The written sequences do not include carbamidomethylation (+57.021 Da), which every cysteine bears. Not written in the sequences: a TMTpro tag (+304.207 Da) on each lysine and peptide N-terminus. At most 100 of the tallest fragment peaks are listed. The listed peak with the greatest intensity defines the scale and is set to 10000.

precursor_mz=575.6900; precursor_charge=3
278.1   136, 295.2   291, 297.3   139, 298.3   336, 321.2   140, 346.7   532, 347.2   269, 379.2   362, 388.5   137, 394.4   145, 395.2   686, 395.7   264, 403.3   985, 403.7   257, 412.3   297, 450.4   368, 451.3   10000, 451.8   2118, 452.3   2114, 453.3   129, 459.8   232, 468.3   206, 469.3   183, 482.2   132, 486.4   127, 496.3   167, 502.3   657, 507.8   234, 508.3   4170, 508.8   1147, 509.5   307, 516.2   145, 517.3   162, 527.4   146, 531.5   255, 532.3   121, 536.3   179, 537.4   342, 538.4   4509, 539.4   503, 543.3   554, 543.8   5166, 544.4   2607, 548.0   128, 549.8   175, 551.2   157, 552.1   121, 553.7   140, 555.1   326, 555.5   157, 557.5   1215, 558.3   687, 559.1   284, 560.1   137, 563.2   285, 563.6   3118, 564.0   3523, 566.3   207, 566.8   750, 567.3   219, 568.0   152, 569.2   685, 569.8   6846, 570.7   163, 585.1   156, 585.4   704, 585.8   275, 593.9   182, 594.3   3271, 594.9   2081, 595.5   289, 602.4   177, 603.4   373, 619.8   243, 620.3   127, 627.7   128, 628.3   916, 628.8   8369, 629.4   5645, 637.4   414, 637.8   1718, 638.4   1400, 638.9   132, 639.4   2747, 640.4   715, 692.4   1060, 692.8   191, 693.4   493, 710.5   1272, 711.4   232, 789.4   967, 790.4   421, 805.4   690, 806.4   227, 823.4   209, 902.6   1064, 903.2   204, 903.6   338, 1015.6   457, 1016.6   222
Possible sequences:
  QVAWILATSK (near certain)
Calculated mass: 1724.0482 Da; Bond coverage: 7 of 9; Measured neutral mass: 1724.048 Da; Residues the ladder does not order: Q1-A3
Fragment matches: 451.3 = y1, 628.8 = b9-18^2, 569.8 = precursor-18^3, 543.8 = b7^2, 538.4 = y2, 508.3 = b6^2, 594.3 = b8^2, 639.4 = y3, 451.8 = b5^2, 637.8 = b9^2 or y9-18^2, 710.5 = y4, 902.6 = b5, 692.4 = y4-18, 403.3 = y5-18^2, 789.4 = b4, 640.4 = y3+i, 539.4 = y2+i, 1015.6 = b6, 790.4 = b4+i, 603.4 = b3, 412.3 = y5^2, 711.4 = y4+i, 1016.6 = b6+i, 823.4 = y5

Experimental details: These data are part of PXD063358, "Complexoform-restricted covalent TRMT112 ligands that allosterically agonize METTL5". Biological source: Homo sapiens. Recorded for this sample: strain: Ramos; material: cells; extract: streptavidin enrichment of probe-labelled proteins (protein-directed ABPP); method: TMT multiplex, MS3, Orbitrap; multiplexed conditions: DMSO or competitors FWG-1A, FWG-1B, FWG-2A, FWG-2B (50 µM, 3 h) followed by alkyne probes FWG-3A, FWG-3B, FWG-4A, FWG-4B (10 µM, 1 h); fraction: 01. The peptides come from proteins digested with trypsin. Acquired with CID fragmentation. Fragment m/z values are accurate only to about 0.5.